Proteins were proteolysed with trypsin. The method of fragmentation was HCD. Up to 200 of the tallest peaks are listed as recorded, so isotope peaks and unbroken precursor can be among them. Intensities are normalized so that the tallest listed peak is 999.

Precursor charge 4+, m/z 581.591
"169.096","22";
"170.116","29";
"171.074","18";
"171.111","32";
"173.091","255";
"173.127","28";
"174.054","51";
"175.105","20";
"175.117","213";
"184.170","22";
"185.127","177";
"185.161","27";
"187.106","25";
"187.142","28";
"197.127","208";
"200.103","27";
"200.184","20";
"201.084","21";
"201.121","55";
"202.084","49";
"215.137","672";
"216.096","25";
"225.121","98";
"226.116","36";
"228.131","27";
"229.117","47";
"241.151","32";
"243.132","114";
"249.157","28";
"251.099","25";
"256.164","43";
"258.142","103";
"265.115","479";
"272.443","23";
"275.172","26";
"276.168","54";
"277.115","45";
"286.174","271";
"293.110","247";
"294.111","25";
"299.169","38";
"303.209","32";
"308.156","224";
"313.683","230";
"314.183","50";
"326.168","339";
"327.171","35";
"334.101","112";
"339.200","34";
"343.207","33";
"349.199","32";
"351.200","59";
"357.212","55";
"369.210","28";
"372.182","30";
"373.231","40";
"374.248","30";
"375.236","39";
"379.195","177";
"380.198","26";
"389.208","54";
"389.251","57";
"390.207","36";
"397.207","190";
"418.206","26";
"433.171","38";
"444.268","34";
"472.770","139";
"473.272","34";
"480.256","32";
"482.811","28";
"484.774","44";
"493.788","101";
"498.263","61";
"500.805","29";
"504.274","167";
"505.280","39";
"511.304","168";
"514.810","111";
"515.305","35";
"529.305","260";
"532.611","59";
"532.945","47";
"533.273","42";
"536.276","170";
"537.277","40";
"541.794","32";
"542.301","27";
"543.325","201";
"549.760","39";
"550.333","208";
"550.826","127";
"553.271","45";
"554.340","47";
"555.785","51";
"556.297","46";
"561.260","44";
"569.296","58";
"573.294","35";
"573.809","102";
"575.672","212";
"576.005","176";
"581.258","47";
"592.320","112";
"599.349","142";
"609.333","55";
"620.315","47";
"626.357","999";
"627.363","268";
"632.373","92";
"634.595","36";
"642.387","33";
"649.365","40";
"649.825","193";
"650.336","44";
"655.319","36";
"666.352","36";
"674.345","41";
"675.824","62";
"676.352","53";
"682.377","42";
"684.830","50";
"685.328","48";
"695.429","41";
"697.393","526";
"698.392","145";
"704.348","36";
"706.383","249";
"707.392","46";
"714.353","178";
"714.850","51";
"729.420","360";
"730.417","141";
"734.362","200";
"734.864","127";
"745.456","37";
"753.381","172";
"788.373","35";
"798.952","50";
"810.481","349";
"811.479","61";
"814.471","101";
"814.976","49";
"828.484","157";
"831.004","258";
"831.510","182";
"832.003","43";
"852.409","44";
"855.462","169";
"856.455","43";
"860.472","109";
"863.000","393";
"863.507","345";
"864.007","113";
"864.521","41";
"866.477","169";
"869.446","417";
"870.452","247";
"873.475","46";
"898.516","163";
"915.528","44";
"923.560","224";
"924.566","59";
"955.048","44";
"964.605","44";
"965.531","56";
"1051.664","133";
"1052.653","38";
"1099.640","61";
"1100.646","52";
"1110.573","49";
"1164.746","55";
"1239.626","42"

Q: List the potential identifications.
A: {"EITALAPSTM(ox)KIKIIAPPERK": "99%"}

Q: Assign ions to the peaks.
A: internal AP = 169.096 | internal TA = 173.091 | internal AL = 185.127 | a(2) = 215.137 | b(2)-H2O = 225.121 | b(2) = 243.132 | internal ALA = 256.164 | internal ITA = 286.174 | y(2) = 303.209 | y(5) 2+ = 313.683 | y(5) 2+ 13C = 314.183 | b(3)-H2O = 326.168 | b(3)-H2O 13C = 327.171 | y(6) 2+ = 349.199 | internal TALA = 357.212 | internal LAPS = 369.210 | b(4)-H2O = 397.207 | internal PSTM(ox) = 433.171 | internal PPER = 480.256 | y(4) = 529.305 | y(14) 3+ = 543.325 | y(15) 3+ = 575.672 | y(15) 3+ 13C = 576.005 | y(16) 3+ = 599.349 | y(5)-NH3 = 609.333 | y(5) = 626.357 | y(5) 13C = 627.363 | internal PSTM(ox)KI = 674.345 | y(6) = 697.393 | y(6) 13C = 698.392 | y(7) = 810.481 | y(7) 13C = 811.479 | y(14) 2+ = 814.471 | y(14) 2+ 13C = 814.976 | y(15)-CH4SO 2+ = 831.004 | y(15)-CH4SO 2+ 13C = 831.510 | y(15) 2+ = 863.000 | y(15) 2+ 13C = 863.507 | y(15) 2+ 13C2 = 864.007 | y(16) 2+ = 898.516 | y(8) = 923.560 | y(8) 13C = 924.566 | y(17) 2+ = 955.048 | y(9) = 1051.664 | y(10) = 1164.746
Looks chimeric with: YEYGIFNQK (2+, m/z 581.28): y(2) = 275.172 | b(2) = 293.110 | y(4) = 536.276 | y(5) = 649.365 | y(6) = 706.383 | y(7) = 869.446